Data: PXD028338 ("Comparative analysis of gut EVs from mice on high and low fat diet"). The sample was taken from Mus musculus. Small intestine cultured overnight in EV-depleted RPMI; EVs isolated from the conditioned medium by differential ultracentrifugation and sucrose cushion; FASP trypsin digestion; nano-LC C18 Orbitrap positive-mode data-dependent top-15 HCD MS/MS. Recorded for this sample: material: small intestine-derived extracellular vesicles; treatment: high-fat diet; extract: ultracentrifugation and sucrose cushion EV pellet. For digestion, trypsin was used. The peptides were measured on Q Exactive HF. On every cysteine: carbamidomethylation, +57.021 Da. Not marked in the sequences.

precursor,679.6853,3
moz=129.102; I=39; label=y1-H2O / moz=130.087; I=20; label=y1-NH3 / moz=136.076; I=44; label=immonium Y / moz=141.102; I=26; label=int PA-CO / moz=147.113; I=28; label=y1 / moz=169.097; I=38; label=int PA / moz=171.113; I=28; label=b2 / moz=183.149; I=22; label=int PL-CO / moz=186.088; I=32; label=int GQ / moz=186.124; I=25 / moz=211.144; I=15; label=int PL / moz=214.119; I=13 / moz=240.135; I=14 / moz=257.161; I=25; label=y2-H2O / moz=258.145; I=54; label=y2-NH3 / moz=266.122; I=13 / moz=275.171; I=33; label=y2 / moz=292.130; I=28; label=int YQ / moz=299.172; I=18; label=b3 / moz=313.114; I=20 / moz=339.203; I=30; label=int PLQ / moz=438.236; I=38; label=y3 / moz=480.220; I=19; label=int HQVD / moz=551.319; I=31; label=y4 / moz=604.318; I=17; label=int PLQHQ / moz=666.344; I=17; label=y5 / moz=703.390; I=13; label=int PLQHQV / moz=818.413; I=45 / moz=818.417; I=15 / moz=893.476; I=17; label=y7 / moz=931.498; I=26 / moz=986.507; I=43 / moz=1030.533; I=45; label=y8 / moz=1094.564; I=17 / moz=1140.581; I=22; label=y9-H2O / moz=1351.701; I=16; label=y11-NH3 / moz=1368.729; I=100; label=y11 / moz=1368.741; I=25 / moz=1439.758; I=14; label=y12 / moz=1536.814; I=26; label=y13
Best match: LGQSDPAPLQHQVDIYQK (very strong)
Mods: none
Elemental formula: C90H141N25O29
Monoisotopic mass: 2036.0327 Da
Precursor error: +0.7 ppm
Matched intensity: 77%
Precursor neutral mass: 2036.034 Da